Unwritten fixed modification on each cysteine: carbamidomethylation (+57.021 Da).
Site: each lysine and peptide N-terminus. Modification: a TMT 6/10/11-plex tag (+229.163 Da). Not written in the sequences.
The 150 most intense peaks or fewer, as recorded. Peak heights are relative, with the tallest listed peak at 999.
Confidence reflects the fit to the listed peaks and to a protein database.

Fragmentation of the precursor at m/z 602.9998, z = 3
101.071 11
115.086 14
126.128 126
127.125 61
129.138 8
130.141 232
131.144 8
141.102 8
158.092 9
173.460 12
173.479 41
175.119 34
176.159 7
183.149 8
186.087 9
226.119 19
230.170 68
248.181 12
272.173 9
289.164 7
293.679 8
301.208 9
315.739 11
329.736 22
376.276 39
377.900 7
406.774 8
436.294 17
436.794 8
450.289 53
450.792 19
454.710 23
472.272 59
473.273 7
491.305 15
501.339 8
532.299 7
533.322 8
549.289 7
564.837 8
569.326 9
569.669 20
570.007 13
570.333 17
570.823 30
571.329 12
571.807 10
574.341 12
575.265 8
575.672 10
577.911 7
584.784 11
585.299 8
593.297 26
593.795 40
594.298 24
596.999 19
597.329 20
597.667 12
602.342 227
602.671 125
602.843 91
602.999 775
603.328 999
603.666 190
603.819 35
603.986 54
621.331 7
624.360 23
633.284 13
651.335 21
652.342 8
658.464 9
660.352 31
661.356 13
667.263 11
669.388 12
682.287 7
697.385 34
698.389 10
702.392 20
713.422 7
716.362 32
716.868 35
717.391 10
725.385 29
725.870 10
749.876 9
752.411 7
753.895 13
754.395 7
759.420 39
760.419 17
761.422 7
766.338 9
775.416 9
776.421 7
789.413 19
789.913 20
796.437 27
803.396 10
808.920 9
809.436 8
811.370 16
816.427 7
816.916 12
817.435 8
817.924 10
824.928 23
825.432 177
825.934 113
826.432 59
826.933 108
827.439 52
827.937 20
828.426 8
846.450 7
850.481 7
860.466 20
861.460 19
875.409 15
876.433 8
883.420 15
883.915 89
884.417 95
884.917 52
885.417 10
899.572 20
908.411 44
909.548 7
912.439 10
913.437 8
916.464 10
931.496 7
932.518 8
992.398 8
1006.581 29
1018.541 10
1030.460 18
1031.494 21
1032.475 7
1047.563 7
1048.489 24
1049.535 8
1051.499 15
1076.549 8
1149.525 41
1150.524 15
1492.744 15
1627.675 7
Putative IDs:
#1 AKPGSPCCDK, 0.99
Modifications: only the fixed ones | Molecular formula: C68[13C]12H134N17[15N]3O22S2 | Calculated mass: 1805.9737 Da | Error: +2.2 ppm | Explained intensity: 52% | Measured neutral mass: 1805.978 Da | Termini: one end was not made by the enzyme
Peaks accounted for: reporter = 126.128, reporter = 127.125, reporter = 129.138, reporter = 130.141, reporter = 131.144, intact tag = 230.170, b1 = 301.208, b2^2 = 329.736, y1 = 376.276, b4^2 = 406.774, b5^2 = 450.289, b5^2 13C = 450.792, y5^2 = 454.710, y2 = 491.305, y8^2 = 575.265, p-H2O^3 = 596.999, p-H2O^3 13C = 597.329, p-H2O^3 13C2 = 597.667, p^3 = 602.999, p^3 13C = 603.328, p^3 13C2 = 603.666, y3 = 651.335, y3 13C = 652.342, b2 = 658.464, b9^2 = 716.362, b9^2 13C = 716.868, y9^2 = 753.895, y9^2 13C = 754.395, y4 = 811.370, b5 = 899.572, y5 = 908.411, y8 = 1149.525, y8 13C = 1150.524

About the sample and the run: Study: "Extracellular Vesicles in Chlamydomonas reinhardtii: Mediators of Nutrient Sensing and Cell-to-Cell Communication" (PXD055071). Sample source (organism): Chlamydomonas reinhardtii. Sample details: material: extracellular vesicles from culture medium. Digestion was done with trypsin. Fragmentation was carried out by HCD, with Orbitrap Fusion as the instrument.